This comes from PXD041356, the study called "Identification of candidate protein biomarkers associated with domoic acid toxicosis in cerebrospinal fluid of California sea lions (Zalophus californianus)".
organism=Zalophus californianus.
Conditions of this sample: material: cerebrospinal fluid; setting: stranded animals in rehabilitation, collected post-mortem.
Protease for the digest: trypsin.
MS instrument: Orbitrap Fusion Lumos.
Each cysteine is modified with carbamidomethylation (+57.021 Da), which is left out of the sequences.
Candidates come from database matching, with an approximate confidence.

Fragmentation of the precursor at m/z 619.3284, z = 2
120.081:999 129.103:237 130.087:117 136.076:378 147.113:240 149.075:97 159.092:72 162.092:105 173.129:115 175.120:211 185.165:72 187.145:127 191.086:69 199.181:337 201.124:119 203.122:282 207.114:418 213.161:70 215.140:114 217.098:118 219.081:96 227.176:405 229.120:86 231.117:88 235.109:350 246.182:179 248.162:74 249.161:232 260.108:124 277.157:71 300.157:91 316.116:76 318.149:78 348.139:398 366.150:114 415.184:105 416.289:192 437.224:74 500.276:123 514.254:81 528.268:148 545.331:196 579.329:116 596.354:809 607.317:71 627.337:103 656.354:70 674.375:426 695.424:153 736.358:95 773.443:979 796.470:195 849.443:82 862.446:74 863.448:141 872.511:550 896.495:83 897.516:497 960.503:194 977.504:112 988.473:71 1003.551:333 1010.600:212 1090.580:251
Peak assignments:
  147.113 y1
  246.182 y2
  416.289 y4
  545.331 y5
  674.375 y6
  773.443 y7
  872.511 y8
  1003.551 y9
  1090.580 y10
  235.109 b2
  366.150 b3
  129.103 y1-H2O
  130.087 y1-NH3
  217.098 b2-H2O
  348.139 b3-H2O
  207.114 a2
  185.165 IV-CO internal
  191.086 SM-CO internal
  201.124 VE-CO internal
  203.122 MV-CO internal
  213.161 IV internal
  219.081 SM internal
  229.120 VE internal
  231.117 MV internal
  300.157 EGI internal
  316.116 EEG internal
  318.149 SMV internal
  415.184 VEEG internal
  120.081 Imm-F
Best candidate: FSMVVEEGIVK, probability 0.99
PTMs: none; Mass error: -0.1 ppm; Share of listed intensity explained: 55%; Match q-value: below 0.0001; Order taken from the database: G8-I9
Probable co-eluting peptide: ILITTVPPNLR, 2+, precursor 618.89. Ions: y1 175.120, b2 227.176, y5 596.354, y6 695.424, y7 796.470, y8 897.516, y9 1010.600